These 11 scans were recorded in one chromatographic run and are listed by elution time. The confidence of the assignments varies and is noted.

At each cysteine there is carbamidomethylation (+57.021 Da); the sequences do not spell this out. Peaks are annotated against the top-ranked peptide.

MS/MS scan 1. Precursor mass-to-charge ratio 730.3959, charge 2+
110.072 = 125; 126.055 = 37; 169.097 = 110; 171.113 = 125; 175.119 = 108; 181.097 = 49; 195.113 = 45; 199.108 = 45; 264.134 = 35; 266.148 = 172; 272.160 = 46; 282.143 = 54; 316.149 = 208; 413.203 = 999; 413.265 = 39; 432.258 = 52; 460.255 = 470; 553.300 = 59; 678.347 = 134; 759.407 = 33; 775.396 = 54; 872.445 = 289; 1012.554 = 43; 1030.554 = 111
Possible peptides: no confident match

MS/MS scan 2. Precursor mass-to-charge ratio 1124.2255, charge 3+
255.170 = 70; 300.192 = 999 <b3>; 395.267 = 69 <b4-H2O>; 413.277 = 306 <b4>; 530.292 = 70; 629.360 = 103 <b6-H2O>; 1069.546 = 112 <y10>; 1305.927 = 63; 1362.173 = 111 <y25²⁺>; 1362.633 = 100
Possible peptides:
- TVVLYAPTWEGDRPSAHYGSIASHGESLVNR picked at isotope +1 (0.50)
- TVVLYAPTWEGDRPSAHYGSIASHGETLVTR (0.10)

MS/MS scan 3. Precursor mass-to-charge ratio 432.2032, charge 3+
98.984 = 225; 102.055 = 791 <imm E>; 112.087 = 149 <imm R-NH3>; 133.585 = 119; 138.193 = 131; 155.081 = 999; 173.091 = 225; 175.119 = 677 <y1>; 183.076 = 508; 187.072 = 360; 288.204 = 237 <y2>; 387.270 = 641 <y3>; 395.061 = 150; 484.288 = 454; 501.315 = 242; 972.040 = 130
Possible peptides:
- TM(+15.99)QADEESVIR (0.65)

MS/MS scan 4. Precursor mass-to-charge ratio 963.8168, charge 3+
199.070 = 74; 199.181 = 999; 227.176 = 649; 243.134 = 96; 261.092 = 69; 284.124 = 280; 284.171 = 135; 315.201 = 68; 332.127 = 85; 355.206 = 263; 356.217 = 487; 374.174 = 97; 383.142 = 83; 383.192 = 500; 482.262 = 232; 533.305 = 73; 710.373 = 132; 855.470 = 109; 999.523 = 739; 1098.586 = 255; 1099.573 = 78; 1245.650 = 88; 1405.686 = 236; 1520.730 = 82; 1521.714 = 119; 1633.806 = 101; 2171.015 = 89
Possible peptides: unassigned

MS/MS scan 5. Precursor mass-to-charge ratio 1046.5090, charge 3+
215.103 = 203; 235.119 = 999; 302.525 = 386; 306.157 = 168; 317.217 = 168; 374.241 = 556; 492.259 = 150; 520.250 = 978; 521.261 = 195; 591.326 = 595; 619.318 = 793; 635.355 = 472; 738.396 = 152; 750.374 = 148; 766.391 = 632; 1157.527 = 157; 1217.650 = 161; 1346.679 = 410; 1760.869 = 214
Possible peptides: unknown

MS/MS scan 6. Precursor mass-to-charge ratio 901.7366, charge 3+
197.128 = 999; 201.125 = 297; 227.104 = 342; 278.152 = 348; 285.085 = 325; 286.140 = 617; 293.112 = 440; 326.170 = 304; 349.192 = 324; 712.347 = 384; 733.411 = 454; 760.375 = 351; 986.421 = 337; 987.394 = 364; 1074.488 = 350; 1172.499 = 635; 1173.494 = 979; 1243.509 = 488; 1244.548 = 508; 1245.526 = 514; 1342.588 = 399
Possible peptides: no confident match

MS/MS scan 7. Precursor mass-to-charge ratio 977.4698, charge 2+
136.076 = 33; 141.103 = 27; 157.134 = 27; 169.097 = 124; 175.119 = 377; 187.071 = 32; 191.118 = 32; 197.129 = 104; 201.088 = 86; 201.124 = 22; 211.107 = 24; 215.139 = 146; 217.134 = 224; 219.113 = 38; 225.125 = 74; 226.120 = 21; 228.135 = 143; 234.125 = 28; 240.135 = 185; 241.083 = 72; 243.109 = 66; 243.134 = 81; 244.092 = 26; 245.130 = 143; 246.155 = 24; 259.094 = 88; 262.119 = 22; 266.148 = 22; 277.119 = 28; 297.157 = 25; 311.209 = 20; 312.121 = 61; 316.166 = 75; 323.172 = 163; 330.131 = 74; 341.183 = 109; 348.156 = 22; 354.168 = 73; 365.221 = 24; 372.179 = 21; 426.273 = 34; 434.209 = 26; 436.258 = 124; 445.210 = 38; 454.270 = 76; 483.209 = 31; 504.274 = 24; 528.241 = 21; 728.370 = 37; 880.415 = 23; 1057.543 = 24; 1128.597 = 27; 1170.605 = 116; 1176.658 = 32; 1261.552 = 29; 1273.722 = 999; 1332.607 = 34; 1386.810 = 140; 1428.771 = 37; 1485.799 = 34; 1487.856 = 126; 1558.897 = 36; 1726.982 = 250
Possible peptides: unassigned

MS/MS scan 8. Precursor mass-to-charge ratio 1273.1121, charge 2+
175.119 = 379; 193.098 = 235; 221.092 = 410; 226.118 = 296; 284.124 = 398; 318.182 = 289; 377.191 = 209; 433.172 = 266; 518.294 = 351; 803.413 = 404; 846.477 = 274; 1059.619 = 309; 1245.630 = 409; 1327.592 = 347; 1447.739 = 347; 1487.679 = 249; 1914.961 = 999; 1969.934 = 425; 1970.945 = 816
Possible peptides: no peptide assigned

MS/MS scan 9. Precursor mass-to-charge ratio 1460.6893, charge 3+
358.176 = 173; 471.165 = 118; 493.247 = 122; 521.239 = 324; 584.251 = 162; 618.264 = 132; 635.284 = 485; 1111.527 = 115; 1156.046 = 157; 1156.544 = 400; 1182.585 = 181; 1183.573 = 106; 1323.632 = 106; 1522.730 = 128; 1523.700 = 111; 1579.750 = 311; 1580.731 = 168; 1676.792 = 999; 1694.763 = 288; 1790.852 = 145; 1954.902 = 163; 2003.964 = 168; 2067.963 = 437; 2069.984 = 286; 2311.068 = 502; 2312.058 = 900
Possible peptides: no confident match

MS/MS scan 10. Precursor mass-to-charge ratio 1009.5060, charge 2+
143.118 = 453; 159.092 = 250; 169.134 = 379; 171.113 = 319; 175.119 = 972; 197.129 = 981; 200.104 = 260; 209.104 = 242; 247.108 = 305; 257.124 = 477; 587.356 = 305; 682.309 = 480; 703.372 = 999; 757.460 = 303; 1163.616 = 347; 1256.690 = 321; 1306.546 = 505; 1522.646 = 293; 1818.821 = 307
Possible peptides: unidentified

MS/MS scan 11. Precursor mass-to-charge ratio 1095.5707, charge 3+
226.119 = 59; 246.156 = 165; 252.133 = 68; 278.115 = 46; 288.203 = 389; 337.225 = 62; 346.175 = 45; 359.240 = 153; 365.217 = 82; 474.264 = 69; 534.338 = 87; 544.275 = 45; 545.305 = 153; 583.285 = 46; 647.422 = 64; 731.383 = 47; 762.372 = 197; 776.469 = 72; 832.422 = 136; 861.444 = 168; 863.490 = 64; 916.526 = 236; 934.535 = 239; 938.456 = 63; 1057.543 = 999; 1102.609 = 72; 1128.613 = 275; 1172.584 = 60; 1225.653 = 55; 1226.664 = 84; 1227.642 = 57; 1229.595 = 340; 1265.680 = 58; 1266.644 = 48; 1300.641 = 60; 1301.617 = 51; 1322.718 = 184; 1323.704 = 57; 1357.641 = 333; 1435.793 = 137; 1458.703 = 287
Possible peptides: no peptide assigned
Some peaks fit a peptide that may have been co-isolated: GILHLIESAPAYGIYNLTGAGDPQTWADIAR/3 at m/z 1095.23, with y2 at 246.156, y3 at 359.240, y4 at 474.264, b5 at 534.338, y5 at 545.305, b6 at 647.422, y6 at 731.383, b7 at 776.469, b9 at 934.535, y9 at 1057.543, y11 at 1229.595, b13 at 1322.718, y13 at 1357.641, b14 at 1435.793, y14 at 1458.703

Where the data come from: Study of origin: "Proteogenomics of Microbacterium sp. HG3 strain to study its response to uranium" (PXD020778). The sample derives from Microbacterium sp. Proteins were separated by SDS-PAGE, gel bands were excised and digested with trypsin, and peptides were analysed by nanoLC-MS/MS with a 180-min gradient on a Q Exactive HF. Experimental condition: strain: HG3. Digestion protease: trypsin. The instrument was Q Exactive HF.